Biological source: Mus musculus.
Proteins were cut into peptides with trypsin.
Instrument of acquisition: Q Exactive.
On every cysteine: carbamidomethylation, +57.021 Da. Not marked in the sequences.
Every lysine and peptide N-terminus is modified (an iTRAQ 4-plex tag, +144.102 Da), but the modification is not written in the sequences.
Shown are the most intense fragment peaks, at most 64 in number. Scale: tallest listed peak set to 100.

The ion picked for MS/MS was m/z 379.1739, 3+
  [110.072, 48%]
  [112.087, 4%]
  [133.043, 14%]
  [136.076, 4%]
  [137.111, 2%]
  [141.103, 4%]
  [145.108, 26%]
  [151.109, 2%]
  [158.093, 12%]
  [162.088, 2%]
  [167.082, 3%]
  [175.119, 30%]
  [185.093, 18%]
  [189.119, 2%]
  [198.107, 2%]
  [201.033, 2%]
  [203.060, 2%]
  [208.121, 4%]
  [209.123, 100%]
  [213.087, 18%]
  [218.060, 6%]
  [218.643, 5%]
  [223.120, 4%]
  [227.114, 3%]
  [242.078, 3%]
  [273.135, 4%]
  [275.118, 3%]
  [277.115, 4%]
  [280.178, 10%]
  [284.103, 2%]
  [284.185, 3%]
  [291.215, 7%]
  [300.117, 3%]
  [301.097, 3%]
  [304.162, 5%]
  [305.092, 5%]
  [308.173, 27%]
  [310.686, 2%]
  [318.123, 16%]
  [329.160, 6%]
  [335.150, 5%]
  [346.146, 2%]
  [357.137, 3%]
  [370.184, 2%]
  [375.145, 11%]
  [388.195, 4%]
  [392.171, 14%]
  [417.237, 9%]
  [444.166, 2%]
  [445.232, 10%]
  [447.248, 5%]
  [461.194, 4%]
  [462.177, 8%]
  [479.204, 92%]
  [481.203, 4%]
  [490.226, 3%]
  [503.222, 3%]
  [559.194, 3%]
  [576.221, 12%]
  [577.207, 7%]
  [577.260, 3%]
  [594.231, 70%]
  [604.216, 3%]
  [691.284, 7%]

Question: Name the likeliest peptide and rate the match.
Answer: YHPDSGCR
How sure: 99%

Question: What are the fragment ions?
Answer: 175.119 -> y1; 335.150 -> y2; 392.171 -> y3; 479.204 -> y4; 594.231 -> y5; 691.284 -> y6; 346.146 -> y6^2+; 308.173 -> b1; 445.232 -> b2; 223.120 -> b2^2+; 329.160 -> b4^2+; 481.203 -> b7^2+; 158.093 -> y1-NH3; 318.123 -> y2-NH3; 375.145 -> y3-NH3; 461.194 -> y4-H2O; 462.177 -> y4-NH3; 576.221 -> y5-H2O; 577.207 -> y5-NH3; 280.178 -> a1; 417.237 -> a2; 185.093 -> int. PD-CO; 213.087 -> int. PD; 218.060 -> int. GC; 300.117 -> int. PDS; 305.092 -> int. SGC; 110.072 -> imm(H); 112.087 -> imm(R-NH3); 133.043 -> imm(C(cam)); 136.076 -> imm(Y); 145.108 -> whole tag

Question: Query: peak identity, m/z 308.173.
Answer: You are looking at b1 at m/z 308.173, which corresponds to the first residue (Y), charge 1+.

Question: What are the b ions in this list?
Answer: b1, b2, b4 and b7.

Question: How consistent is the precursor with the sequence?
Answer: Since the calculated m/z is 379.1739, the error works out to 0.0 ppm.